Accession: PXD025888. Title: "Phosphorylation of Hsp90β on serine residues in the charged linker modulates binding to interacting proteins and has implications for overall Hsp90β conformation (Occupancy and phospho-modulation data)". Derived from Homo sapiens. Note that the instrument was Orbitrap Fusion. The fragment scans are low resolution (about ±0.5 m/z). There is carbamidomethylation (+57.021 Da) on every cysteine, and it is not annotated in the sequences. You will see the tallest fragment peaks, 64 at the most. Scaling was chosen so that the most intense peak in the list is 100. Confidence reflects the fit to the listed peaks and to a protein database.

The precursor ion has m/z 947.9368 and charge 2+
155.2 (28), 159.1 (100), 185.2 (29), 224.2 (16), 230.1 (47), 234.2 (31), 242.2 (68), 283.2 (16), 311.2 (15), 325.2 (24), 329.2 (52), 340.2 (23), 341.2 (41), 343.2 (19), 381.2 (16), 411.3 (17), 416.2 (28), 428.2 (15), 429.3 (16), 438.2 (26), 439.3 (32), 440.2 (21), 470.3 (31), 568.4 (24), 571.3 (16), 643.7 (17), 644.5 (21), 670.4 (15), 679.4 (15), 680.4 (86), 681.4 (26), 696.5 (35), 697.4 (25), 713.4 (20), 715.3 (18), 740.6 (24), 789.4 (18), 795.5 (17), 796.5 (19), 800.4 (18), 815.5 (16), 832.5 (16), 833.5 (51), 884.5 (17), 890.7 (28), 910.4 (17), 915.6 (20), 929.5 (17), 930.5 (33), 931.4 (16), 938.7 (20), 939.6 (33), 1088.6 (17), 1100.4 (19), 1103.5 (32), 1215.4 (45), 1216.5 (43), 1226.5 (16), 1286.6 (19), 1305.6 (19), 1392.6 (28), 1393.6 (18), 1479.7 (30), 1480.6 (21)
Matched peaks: 155.2 [y1 +K(+8)] | 242.2 [y2 +S] | 341.2 [y3 +V] | 470.3 [y4 +E] | 680.4 [y6 +PI] | 795.5 [y7 +D] | 910.4 [y8 +D] | 1103.5 [y10 +GK(+8)] | 1305.6 [y12 +SD] | 1392.6 [y13 +S] | 1479.7 [y14 +S] | 740.6 [y14(2+)] | 833.5 [y15(2+) +W] | 890.7 [y16(2+) +N] | 230.1 [b2 +DN] | 416.2 [b3 +W] | 1100.4 [b10] | 1215.4 [b11 +D] | 713.4 [b13(2+) +PI] | 224.2 [y2-H2O] | 644.5 [y12-H2O(2+)] | 159.1 [imm. W] | 681.4 [y6 M+1] | 1216.5 [b11 M+1] | 1393.6 [y13 M+1] | 1480.6 [y14 M+1]
Top hit: DNWSSSDGK(+8)DDPIEVSK(+8)
Probability: 99%
Molecular formula: C66[13C]12H119N17[15N]4O33 | Monoisotopic mass: 1893.8563 Da | Explained intensity: 53% | Protein match: Nuclear pore complex protein Nup133 (NUP133, Q8WUM0) | Location: 1081-1097 | Taxon: Homo sapiens | Residues the ladder does not order: S6-D7, G8-K9, P12-I13